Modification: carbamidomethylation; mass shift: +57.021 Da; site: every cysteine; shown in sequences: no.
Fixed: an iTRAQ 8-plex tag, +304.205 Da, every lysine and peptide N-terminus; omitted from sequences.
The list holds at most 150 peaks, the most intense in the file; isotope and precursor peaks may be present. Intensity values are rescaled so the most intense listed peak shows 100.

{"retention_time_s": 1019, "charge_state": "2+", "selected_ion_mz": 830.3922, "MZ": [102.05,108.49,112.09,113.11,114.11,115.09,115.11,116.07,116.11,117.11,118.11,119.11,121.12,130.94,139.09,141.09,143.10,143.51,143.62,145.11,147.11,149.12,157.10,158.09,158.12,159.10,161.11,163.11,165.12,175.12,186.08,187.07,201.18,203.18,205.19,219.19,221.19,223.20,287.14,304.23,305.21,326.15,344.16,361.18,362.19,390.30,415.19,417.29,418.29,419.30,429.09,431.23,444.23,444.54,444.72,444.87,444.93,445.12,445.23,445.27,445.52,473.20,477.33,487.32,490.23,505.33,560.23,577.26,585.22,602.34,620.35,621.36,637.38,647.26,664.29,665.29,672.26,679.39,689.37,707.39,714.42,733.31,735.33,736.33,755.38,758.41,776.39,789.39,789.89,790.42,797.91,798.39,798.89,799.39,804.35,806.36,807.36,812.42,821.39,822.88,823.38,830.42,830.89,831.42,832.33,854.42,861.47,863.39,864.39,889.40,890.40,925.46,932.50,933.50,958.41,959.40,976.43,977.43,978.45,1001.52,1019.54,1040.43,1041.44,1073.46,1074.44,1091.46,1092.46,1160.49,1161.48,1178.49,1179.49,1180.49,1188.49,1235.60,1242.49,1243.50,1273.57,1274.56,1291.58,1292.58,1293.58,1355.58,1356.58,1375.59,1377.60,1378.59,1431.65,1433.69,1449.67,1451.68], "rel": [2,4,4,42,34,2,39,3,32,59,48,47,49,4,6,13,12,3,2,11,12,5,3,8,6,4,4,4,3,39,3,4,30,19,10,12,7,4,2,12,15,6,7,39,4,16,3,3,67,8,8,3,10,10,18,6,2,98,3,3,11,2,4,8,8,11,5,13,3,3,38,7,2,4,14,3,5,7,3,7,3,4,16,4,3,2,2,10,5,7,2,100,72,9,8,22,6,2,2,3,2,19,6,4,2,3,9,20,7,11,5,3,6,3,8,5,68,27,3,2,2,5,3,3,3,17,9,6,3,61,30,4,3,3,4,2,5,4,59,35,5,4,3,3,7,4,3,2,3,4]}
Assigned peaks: y1 +R at 175.12, y3 +GE at 361.18, y4 +E at 490.23, y5 +S at 577.26, y6 +S at 664.29, y7 +A at 735.33, y8 +A at 806.36, y10 +SM(+15.99) at 1040.43, y12 +SD at 1242.49, b1 +L at 418.29, b2 +S at 505.33, b3 +D at 620.35, b4 +S at 707.39, b5 +M(+15.99) at 854.42, b6 +A at 925.46, y1-NH3 at 158.09, y2-NH3 at 287.14, y3-NH3 at 344.16, y4-NH3 at 473.20, y5-NH3 at 560.23, y6-NH3 at 647.26, y9-CH4SO at 889.40, y10-CH4SO at 976.43, y11-CH4SO at 1091.46, y12-CH4SO at 1178.49, b2-H2O at 487.32, b3-H2O at 602.34, b4-H2O at 689.37, b5-CH4SO at 790.42, b6-CH4SO at 861.47, b7-CH4SO at 932.50, b8-CH4SO at 1019.54, b10-CH4SO at 1235.60, a1 at 390.30, a2 at 477.33, a4 at 679.39, prec-CH4SO(2+) at 798.39, prec-H2O(2+) at 821.39, E immonium at 102.05, R-NH3 immonium at 112.09, tag ion at 305.21, reporter at 113.11, reporter at 114.11, reporter at 115.11, reporter at 116.11, reporter at 117.11, reporter at 118.11, reporter at 119.11, reporter at 121.12, y3 iso1 at 362.19, b1 iso1 at 419.30, b3 iso1 at 621.36, y6 iso1 at 665.29, y7 iso1 at 736.33, prec-CH4SO(2+) iso1 at 798.89, prec-CH4SO(2+) iso2 at 799.39, y8 iso1 at 807.36, y9-CH4SO iso1 at 890.40, b7-CH4SO iso1 at 933.50, y10-CH4SO iso1 at 977.43, y10-CH4SO iso2 at 978.45, y10 iso1 at 1041.44, y11-CH4SO iso1 at 1092.46, y12-CH4SO iso1 at 1179.49, y12-CH4SO iso2 at 1180.49, y12 iso1 at 1243.50
Sequences that fit:
1. LSDSM(+15.99)AASSEGER 99%
Modified residues: oxidation on M5; Molecular formula: C58[13C]7H110N19[15N]O28S; Theoretical neutral mass: 1658.7724 Da; Mass error: -1.6 ppm; Intensity explained: 64%; Bonds covered: 11 of 12; Neutral mass: 1658.770 Da

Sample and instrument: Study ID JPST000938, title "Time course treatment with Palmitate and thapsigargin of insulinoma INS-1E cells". In terms of species, the sample is from Rattus rattus. Sample details: material: INS-1E insulinoma cells; strain: INS-1E. Digestion enzyme: trypsin. Fragmentation was carried out by HCD, with LTQ Orbitrap Velos as the instrument.